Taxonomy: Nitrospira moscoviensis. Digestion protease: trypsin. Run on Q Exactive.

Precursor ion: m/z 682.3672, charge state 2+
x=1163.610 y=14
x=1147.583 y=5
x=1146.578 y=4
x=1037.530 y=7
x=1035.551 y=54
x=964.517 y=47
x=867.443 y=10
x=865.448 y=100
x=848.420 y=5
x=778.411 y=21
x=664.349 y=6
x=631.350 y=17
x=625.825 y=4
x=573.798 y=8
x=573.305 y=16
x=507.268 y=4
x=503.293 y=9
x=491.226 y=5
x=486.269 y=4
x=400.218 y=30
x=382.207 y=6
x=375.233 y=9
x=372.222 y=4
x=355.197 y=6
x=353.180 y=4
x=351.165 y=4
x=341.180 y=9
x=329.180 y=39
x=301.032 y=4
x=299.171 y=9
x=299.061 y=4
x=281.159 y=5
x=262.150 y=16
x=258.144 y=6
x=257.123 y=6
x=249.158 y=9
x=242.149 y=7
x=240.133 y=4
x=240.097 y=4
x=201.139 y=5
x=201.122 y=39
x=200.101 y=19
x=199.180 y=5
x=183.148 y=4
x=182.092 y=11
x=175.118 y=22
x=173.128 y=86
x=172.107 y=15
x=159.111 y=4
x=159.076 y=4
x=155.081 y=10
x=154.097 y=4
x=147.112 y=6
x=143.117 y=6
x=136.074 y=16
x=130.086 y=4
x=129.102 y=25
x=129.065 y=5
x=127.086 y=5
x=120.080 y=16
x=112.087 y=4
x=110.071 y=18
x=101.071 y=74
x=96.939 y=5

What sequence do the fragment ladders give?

With m/z 682.3672 and charge 2+, the precursor has a neutral mass of 1362.720 Da.

Starting from water plus a proton (19.018), the y series reads from the C-terminus:
y1 175.118: +156.100 = R
y2 262.150: +87.032 = S
y3 375.233: +113.083 = L/I
y4 503.293: +128.060 = Q
y5 631.350: +128.057 = Q
y6 778.411: +147.061 = F
y7 865.448: +87.037 = S
y8 964.517: +99.069 = V
y9 1035.551: +71.034 = A
y10 1163.610: +128.059 = Q
What is left from the last y ion to MH+: 200.12 = a gap, perhaps L/I + S, or T + V

b series, N-terminal residue first, counted from a proton (1.007):
b2 201.122: +200.115 = a gap, perhaps L/I + S, or T + V
b3 329.180: +128.058 = Q
b4 400.218: +71.038 = A

From these steps alone: <200.115>QAVSFQQLSR. L is written for L/I.

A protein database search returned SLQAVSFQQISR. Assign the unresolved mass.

200.115 = SL (calculated 200.116)
The peptide's calculated mass is 1362.726 Da.

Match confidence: firm, 99%
Assigned peaks:
101.071: imm Q
112.087: imm R-17
120.080: imm F
172.107: internal-QA-28
173.128: a2
175.118: y1
200.101: internal-QA
201.122: b2
240.133: internal-AVS-18
242.149: internal-LQ
257.123: internal-QQ
258.144: internal-AVS
262.150: y2
299.171: internal-QAV
329.180: b3
372.222: a4
375.233: y3
382.207: b4-18
400.218: b4
486.269: y4-17
491.226: internal-SFQQ
503.293: y4
573.305: y10-18^2
573.798: y10-17^2
631.350: y5
778.411: y6
848.420: y7-17
865.448: y7
964.517: y8
1035.551: y9
1146.578: y10-17
1147.583: y10-17 isotope
1163.610: y10